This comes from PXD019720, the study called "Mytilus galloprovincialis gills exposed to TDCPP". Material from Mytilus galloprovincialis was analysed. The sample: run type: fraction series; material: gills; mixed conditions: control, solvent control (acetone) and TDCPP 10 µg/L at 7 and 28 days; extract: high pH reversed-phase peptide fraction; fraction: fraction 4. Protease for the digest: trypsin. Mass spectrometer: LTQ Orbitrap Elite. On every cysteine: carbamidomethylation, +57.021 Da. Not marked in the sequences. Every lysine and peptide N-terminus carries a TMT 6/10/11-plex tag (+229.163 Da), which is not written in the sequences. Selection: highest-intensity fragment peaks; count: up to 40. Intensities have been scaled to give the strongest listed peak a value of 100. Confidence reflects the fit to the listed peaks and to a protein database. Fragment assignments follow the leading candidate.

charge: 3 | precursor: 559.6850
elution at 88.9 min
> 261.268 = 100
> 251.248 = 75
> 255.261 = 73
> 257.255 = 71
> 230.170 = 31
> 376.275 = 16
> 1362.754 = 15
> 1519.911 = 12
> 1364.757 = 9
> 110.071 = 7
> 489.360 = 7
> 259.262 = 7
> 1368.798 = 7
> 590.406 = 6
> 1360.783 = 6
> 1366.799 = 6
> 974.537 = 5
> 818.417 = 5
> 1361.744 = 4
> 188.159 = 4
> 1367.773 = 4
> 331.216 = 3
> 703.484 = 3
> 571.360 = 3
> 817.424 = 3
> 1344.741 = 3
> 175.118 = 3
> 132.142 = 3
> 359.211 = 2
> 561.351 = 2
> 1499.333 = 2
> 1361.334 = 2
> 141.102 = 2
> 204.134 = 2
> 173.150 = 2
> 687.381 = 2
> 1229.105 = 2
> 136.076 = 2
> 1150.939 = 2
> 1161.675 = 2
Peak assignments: 376.275 y1 +K; 489.360 y2 +L; 590.406 y3 +T; 703.484 y4 +I; 359.211 b1 +E; 974.537 b4 +KEE; 331.216 a1; 230.170 cleaved tag
Leading candidate: EKEEITLK, 0.90
Formula: C67[13C]12H136N13[15N]3O22 | Calculated monoisotopic mass: 1676.0329 Da | Share of listed intensity explained: 14% | Backbone bonds with an ion: 5 of 7 | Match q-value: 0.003 | Order not fixed by the main ion series: K2-E4